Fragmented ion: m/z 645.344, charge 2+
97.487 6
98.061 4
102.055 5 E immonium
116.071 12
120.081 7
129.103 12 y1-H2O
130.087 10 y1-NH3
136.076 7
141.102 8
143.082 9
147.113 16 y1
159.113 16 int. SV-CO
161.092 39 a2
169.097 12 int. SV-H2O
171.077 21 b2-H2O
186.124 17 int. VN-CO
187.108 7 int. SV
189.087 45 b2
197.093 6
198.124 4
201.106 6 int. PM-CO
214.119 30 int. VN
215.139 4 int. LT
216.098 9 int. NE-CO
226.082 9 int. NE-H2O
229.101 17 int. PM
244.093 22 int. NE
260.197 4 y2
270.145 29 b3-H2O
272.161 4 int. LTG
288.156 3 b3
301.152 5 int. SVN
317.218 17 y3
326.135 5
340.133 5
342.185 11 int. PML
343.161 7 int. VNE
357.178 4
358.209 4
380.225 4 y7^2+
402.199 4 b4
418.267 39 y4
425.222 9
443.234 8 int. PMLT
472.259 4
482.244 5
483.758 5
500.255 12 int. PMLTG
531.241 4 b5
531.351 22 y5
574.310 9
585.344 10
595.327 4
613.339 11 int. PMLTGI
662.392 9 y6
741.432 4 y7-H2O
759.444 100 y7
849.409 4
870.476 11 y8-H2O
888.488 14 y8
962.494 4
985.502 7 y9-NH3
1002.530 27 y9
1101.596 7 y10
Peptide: TSVNEPMLTGIK 0.99
Calculated mass: 1288.6697 Da | Explained intensity: 83% | Cleavages seen: 10 of 11

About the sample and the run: Peptides were generated by digestion with trypsin. Recorded with HCD fragmentation (instrument: Q Exactive).